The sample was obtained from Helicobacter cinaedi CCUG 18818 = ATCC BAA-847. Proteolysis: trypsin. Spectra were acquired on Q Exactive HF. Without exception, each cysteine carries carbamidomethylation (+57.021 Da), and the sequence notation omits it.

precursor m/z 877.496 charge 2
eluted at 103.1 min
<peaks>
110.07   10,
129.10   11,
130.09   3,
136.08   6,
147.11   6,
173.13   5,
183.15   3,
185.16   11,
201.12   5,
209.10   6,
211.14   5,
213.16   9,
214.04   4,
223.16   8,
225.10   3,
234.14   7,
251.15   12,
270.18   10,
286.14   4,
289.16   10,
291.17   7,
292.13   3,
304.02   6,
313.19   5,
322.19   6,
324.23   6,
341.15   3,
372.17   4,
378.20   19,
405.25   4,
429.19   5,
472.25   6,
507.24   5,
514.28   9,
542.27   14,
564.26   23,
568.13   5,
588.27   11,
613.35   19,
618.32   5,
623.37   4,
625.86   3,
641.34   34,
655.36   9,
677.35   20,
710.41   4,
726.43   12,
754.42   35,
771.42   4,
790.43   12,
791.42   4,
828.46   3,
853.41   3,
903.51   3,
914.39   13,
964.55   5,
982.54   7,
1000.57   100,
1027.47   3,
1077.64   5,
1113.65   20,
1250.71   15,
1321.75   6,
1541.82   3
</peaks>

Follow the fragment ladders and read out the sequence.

Taking the precursor at m/z 877.496 with its charge of 2+, we get a neutral mass of 1752.977 Da.

From a start of water plus a proton (19.018), the y ions read from the C-terminal end:
y1 147.11: +128.09 = K
y2 234.14: +87.03 = S
y3 291.17: +57.03 = G
y4 378.20: +87.03 = S
y5 507.24: +129.04 = E
y6 564.26: +57.02 = G
y7 677.35: +113.09 = L/I
y8 790.43: +113.08 = L/I
y9 903.51: +113.08 = L/I
y10 1000.57: +97.06 = P
y11 1113.65: +113.08 = L/I
y12 1250.71: +137.06 = H
y13 1321.75: +71.04 = A
y15 1541.82: +220.07 = possibly G + Y (order not shown)
What is left from the last y ion to MH+: 212.16 = possibly L/I + V (order not shown)

b fragments, read from the N-terminus, starting with one proton (1.007):
b2 213.16: +212.15 = possibly L/I + V (order not shown)
b3 270.18: +57.02 = G
b(n) 641.34: +371.16 = a gap, left open
b(n) 754.42: +113.08 = L/I
b(n) 1077.64: +323.22 = a gap, left open

Joining the ladders at b 270.18 and y 1321.75: 163.06 = Y

What the steps support is (212.15 Da)GYAHLPLLLGESGSK; they leave the rest open. L = Leu or Ile.

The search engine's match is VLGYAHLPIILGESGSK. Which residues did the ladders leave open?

212.15 = VL (calculated 212.152)
Its calculated mass is 1752.977 Da, and the precursor gives 1752.977.

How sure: confident
Peak annotations: y1 at 147.11, y2 at 234.14, y3 at 291.17, y4 at 378.20, y5 at 507.24, y6 at 564.26, y7 at 677.35, y8 at 790.43, y9 at 903.51, y10 at 1000.57, y11 at 1113.65, y12 at 1250.71, y12²⁺ at 625.86, y13 at 1321.75, y15 at 1541.82, y15²⁺ at 771.42, b2 at 213.16, b3 at 270.18, b6 at 641.34, b7 at 754.42, b10 at 1077.64, y1-H2O at 129.10, y1-NH3 at 130.09, a2 at 185.16, a6 at 613.35, a7 at 726.43, internal LP-CO at 183.15, internal AH at 209.10, internal LP at 211.14, internal HL-CO at 223.16, internal HL at 251.15, internal GYA at 292.13, internal AHL at 322.19, internal LPI at 324.23, internal YAH at 372.17, internal GYAH at 429.19, internal PIILGE at 623.37, H immonium at 110.07, Y immonium at 136.08